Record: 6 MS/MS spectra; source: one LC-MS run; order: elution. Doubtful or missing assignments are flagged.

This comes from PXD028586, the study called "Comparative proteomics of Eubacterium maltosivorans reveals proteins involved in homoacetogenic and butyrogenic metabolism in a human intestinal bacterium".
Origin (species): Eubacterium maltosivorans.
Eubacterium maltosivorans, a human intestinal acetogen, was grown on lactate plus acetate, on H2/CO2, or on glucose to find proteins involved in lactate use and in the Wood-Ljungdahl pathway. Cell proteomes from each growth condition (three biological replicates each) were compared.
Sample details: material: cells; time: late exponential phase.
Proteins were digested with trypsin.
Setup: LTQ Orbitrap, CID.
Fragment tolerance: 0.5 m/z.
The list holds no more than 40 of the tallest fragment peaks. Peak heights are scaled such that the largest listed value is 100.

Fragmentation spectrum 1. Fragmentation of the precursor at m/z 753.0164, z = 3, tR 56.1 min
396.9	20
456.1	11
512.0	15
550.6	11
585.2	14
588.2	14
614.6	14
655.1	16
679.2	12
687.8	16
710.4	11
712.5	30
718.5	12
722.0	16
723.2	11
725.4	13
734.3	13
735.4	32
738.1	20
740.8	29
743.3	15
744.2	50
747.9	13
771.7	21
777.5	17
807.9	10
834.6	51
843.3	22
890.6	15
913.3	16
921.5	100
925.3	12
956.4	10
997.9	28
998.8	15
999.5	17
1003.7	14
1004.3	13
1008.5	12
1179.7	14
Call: EEGVC[Propionamide]DGAHIM[Oxidation]AIGAEENVPK via the M+1 peak
Assignment confidence: good, 90%
Could also be: none found
Order not fixed by the main ion series: G3-V4, D6-I10, M11-A12, E16-K21
Fragment annotation:
396.9	20	unknown
456.1	11	unknown
512.0	15	unknown
550.6	11	unknown
585.2	14	unknown
588.2	14	y11 2+
614.6	14	unknown
655.1	16	unknown
679.2	12	unknown
687.8	16	unknown
710.4	11	unknown
712.5	30	unknown
718.5	12	unknown
722.0	16	unknown
723.2	11	unknown
725.4	13	unknown
734.3	13	unknown
735.4	32	b14 2+
738.1	20	unknown
740.8	29	unknown
743.3	15	b7-H2O
744.2	50	unknown
747.9	13	unknown
771.7	21	b15 2+
777.5	17	unknown
807.9	10	unknown
834.6	51	y16 2+
843.3	22	y8
890.6	15	unknown
913.3	16	unknown
921.5	100	y17 2+
925.3	12	unknown
956.4	10	y9
997.9	28	b19-H2O 2+
998.8	15	unknown
999.5	17	y19 2+
1003.7	14	unknown
1004.3	13	unknown
1008.5	12	unknown
1179.7	14	unknown

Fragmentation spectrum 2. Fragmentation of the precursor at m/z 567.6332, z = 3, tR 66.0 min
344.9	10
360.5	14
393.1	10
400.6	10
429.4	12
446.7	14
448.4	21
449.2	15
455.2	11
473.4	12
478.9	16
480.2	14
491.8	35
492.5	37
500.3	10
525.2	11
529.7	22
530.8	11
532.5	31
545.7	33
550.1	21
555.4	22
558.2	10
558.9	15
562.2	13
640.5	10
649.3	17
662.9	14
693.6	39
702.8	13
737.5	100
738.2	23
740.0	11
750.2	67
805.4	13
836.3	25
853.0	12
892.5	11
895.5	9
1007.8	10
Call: LIGHGDIVSDFADGKR via the M+1 peak
Assignment confidence: fair, 65%
Could also be: none found
Fragment annotation:
344.9	10	unknown
360.5	14	y3
393.1	10	unknown
400.6	10	unknown
429.4	12	unknown
446.7	14	unknown
448.4	21	y8 2+
449.2	15	unknown
455.2	11	unknown
473.4	12	unknown
478.9	16	unknown
480.2	14	unknown
491.8	35	unknown
492.5	37	unknown
500.3	10	unknown
525.2	11	unknown
529.7	22	unknown
530.8	11	unknown
532.5	31	unknown
545.7	33	unknown
550.1	21	unknown
555.4	22	unknown
558.2	10	unknown
558.9	15	unknown
562.2	13	unknown
640.5	10	y12 2+
649.3	17	unknown
662.9	14	unknown
693.6	39	y6
702.8	13	unknown
737.5	100	y14 2+
738.2	23	unknown
740.0	11	unknown
750.2	67	unknown
805.4	13	unknown
836.3	25	unknown
853.0	12	unknown
892.5	11	b9
895.5	9	y8
1007.8	10	b10

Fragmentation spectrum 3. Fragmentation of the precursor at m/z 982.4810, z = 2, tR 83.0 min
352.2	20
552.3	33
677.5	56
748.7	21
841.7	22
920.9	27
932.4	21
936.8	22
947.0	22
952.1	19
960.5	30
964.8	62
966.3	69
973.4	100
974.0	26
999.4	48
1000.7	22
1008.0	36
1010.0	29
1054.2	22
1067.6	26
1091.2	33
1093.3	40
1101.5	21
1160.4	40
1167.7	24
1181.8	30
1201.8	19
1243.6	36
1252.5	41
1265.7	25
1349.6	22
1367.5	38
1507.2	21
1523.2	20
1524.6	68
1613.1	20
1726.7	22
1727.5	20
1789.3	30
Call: HVDAC[Propionamide]NANTGPIFLTYR via the M+1 peak
Assignment confidence: good, 90%
Could also be: HVDAC[Propionamide]N[Deamidated]ANTGPIFLTYR (speculative, 5%)
Deamidation and a 13C precursor both add about 1 Da.
Order not fixed by the main ion series: H1-V2, A4-N6, P11-F13, T15-R17
Fragment annotation for the leading candidate:
352.2	20	b3
552.3	33	y4
677.5	56	unknown
748.7	21	unknown
841.7	22	unknown
920.9	27	unknown
932.4	21	unknown
936.8	22	unknown
947.0	22	unknown
952.1	19	unknown
960.5	30	unknown
964.8	62	unknown
966.3	69	y8
973.4	100	unknown
974.0	26	unknown
999.4	48	unknown
1000.7	22	unknown
1008.0	36	unknown
1010.0	29	unknown
1054.2	22	b10
1067.6	26	y9
1091.2	33	unknown
1093.3	40	unknown
1101.5	21	unknown
1160.4	40	unknown
1167.7	24	unknown
1181.8	30	y10
1201.8	19	unknown
1243.6	36	unknown
1252.5	41	y11
1265.7	25	unknown
1349.6	22	y12-NH3
1367.5	38	unknown
1507.2	21	unknown
1523.2	20	unknown
1524.6	68	b14
1613.1	20	unknown
1726.7	22	y15
1727.5	20	unknown
1789.3	30	unknown

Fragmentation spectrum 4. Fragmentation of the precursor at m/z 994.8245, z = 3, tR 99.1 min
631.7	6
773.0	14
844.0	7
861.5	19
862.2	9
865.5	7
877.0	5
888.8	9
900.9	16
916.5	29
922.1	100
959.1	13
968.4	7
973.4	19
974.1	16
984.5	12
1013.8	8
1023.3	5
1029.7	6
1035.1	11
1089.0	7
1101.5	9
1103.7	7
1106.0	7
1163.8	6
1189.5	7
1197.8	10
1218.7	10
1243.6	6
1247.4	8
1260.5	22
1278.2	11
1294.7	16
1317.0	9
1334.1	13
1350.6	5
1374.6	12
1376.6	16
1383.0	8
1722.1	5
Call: FAPIVTM[Oxidation]THSSKYQNPEFDALLNEGR via the M+1 peak
Assignment confidence: fair, 75%
Could also be: FAPIVTM[Oxidation]THSSKYQNPEFDALLN[Deamidated]EGR (speculative, 10%)
Deamidation and a 13C precursor both add about 1 Da.
Fragment annotation for the leading candidate:
631.7	6	unknown
773.0	14	unknown
844.0	7	unknown
861.5	19	b15 2+
862.2	9	unknown
865.5	7	unknown
877.0	5	unknown
888.8	9	unknown
900.9	16	b16-H2O 2+
916.5	29	unknown
922.1	100	y24 3+
959.1	13	unknown
968.4	7	unknown
973.4	19	unknown
974.1	16	unknown
984.5	12	y17 2+
1013.8	8	unknown
1023.3	5	unknown
1029.7	6	unknown
1035.1	11	unknown
1089.0	7	unknown
1101.5	9	b10
1103.7	7	y19 2+
1106.0	7	unknown
1163.8	6	unknown
1189.5	7	unknown
1197.8	10	b21 2+
1218.7	10	y21-H2O 2+
1243.6	6	y11-NH3
1247.4	8	unknown
1260.5	22	y11
1278.2	11	unknown
1294.7	16	unknown
1317.0	9	unknown
1334.1	13	y23 2+
1350.6	5	unknown
1374.6	12	y12
1376.6	16	unknown
1383.0	8	unknown
1722.1	5	unknown

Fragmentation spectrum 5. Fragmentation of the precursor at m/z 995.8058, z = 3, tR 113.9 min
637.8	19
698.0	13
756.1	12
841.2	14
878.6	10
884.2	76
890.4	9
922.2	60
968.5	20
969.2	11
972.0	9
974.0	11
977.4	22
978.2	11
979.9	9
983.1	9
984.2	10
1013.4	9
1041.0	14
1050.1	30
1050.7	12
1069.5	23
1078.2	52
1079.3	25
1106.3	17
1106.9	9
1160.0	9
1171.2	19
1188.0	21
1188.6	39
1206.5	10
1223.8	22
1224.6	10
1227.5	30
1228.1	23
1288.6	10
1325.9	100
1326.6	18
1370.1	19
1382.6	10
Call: GYNPVNQIVGYVM[Oxidation]SGDPTYITSHNDAR via the M+1 peak
Assignment confidence: fair, 75%
Could also be: GYNPVNQ[Deamidated]IVGYVM[Oxidation]SGDPTYITSHNDAR (speculative, 5%); GYNPVN[Deamidated]QIVGYVM[Oxidation]SGDPTYITSHNDAR (speculative, 5%)
Deamidation and a 13C precursor both add about 1 Da.
Fragment annotation for the leading candidate:
637.8	19	y11 2+
698.0	13	unknown
756.1	12	unknown
841.2	14	y15 2+
878.6	10	unknown
884.2	76	y24 3+
890.4	9	y16 2+
922.2	60	y25 3+
968.5	20	b9-NH3
969.2	11	unknown
972.0	9	y17 2+
974.0	11	unknown
977.4	22	unknown
978.2	11	unknown
979.9	9	unknown
983.1	9	unknown
984.2	10	unknown
1013.4	9	unknown
1041.0	14	unknown
1050.1	30	y19 2+
1050.7	12	unknown
1069.5	23	unknown
1078.2	52	unknown
1079.3	25	unknown
1106.3	17	unknown
1106.9	9	y20 2+
1160.0	9	unknown
1171.2	19	unknown
1188.0	21	unknown
1188.6	39	b11-NH3
1206.5	10	unknown
1223.8	22	unknown
1224.6	10	unknown
1227.5	30	y22 2+
1228.1	23	unknown
1288.6	10	unknown
1325.9	100	y24 2+
1326.6	18	unknown
1370.1	19	b25 2+
1382.6	10	y25 2+

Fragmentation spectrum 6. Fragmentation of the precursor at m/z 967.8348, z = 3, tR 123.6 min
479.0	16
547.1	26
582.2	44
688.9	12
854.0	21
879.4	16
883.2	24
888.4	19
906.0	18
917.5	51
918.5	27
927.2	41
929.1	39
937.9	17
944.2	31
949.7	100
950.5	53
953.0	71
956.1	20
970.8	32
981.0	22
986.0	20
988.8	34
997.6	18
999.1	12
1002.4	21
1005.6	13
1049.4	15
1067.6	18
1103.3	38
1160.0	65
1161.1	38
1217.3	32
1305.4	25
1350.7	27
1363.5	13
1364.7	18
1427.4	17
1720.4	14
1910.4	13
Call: NAALAAIADALEANRAALIAANQTDYER via the M+1 peak
Assignment confidence: speculative, 35%
Could also be: none found
Fragment annotation:
479.0	16	unknown
547.1	26	unknown
582.2	44	y4
688.9	12	unknown
854.0	21	unknown
879.4	16	unknown
883.2	24	unknown
888.4	19	unknown
906.0	18	y26 3+
917.5	51	b19 2+
918.5	27	unknown
927.2	41	unknown
929.1	39	unknown
937.9	17	unknown
944.2	31	b20-H2O 2+
949.7	100	unknown
950.5	53	unknown
953.0	71	b20 2+
956.1	20	unknown
970.8	32	unknown
981.0	22	unknown
986.0	20	unknown
988.8	34	b21 2+
997.6	18	unknown
999.1	12	unknown
1002.4	21	unknown
1005.6	13	unknown
1049.4	15	y9-H2O
1067.6	18	y9
1103.3	38	y20 2+
1160.0	65	b24 2+
1161.1	38	unknown
1217.3	32	b25 2+
1305.4	25	unknown
1350.7	27	unknown
1363.5	13	b27 2+
1364.7	18	y12
1427.4	17	unknown
1720.4	14	unknown
1910.4	13	unknown